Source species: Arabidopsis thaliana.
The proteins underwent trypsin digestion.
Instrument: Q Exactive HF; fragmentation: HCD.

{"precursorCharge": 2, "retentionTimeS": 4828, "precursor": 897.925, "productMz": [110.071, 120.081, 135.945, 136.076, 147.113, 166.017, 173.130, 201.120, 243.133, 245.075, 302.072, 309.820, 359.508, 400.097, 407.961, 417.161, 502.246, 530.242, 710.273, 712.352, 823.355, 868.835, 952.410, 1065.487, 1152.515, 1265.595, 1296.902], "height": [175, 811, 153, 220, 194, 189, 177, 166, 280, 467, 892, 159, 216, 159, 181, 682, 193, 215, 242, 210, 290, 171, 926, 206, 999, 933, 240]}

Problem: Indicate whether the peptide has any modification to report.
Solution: Yes, the peptide has carbamidomethylation on C12.

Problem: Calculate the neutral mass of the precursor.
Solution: With 1.00728 as the proton mass, (m/z − 1.00728) × 2 = 1793.835 Da.

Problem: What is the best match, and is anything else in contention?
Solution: ATDEILSIELNC[Carbamidomethyl]SDSK, almost certain, 99%

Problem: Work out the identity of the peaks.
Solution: 147.113 y(1), 710.273 y(6), 823.355 y(7), 952.410 y(8), 1065.487 y(9), 1152.515 y(10), 1265.595 y(11), 417.161 b(4), 530.242 b(5), 712.352 b(7)-H2O, 502.246 a(5), 243.133 int(EI), 245.075 int(DE)